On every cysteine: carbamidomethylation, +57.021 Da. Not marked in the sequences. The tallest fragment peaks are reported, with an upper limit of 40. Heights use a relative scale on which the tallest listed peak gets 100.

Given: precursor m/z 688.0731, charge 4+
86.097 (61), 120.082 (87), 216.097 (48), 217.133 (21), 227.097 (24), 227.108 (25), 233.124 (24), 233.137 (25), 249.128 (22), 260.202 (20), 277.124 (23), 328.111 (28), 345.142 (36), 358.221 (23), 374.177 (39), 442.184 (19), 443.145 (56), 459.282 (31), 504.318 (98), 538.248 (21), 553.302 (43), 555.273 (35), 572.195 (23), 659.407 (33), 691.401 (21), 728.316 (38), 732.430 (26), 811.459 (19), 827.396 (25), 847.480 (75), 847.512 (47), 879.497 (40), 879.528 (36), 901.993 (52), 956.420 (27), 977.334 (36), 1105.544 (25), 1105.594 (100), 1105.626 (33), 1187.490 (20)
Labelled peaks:
y4	504.318
y6 +VE	732.430
y7 +F	879.497
y9 +PE	1105.594
y9++	553.302
b2 +SQ	216.097
b3 +E	345.142
b5 +PL	555.273
b3-NH3	328.111
b5-NH3	538.248
int(PDDD)	443.145
immonium L/I	86.097
immonium F	120.082
Sequence: SQEPLPDDDEEFELPEFVEPFLK
Certainty: 90%
Elemental formula: C126H181N25O44
Calculated mass: 2748.2694 Da
Error: -2.2 ppm
Intensity explained: 46%
Bonds covered: 7 of 22
Source protein: Pre-mRNA-processing-splicing factor 8 (PRPF8, Q6P2Q9)
Species: Homo sapiens
Precursor neutral mass: 2748.263 Da

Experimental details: The biological source of the sample is Homo sapiens. Digest: trypsin. What were the spectra measured on? TripleTOF 5600.